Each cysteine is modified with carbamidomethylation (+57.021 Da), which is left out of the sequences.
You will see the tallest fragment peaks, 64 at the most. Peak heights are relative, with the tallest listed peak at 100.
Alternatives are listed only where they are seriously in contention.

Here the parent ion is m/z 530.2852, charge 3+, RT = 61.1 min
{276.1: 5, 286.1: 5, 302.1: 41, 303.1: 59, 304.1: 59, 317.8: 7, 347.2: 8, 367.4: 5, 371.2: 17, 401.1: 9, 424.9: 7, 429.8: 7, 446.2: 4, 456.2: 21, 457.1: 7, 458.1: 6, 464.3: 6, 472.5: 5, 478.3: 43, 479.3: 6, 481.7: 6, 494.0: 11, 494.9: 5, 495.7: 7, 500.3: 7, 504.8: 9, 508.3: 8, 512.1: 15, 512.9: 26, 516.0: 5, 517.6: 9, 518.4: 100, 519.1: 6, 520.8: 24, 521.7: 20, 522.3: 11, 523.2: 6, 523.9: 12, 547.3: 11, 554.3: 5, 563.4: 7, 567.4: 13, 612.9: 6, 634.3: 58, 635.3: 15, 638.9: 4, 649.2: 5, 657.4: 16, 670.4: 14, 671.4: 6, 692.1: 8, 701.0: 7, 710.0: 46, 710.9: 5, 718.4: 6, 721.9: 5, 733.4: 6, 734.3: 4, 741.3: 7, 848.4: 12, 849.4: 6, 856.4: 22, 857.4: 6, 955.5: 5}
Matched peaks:
276.1: y2 +EK
347.2: y3 +A
446.2: y4 +V
547.3: y5 +T
634.3: y6 +S
733.4: y7 +V
848.4: y8 +D
567.4: y11²⁺ +TLA
710.0: y14²⁺ +DGI
286.1: b3 +AVD
456.2: b5 +GI
670.4: b7 +TL
741.3: b8 +A
371.2: b8²⁺
856.4: b9 +D
955.5: b10 +V
478.3: b10²⁺
522.3: b11²⁺ +S
657.4: b14²⁺ +TVA
721.9: b15²⁺ +E
512.9: b11-H2O²⁺
457.1: b5 M+1
635.3: y6 M+1
671.4: b7 M+1
849.4: y8 M+1
857.4: b9 M+1
Top candidate: AVDGITLADVSTVAEK
Estimated confidence: firm, 99%
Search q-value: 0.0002

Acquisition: The digestion used trypsin. Fragment ions were generated by CID. MS2 resolution: low (0.5 m/z tolerance).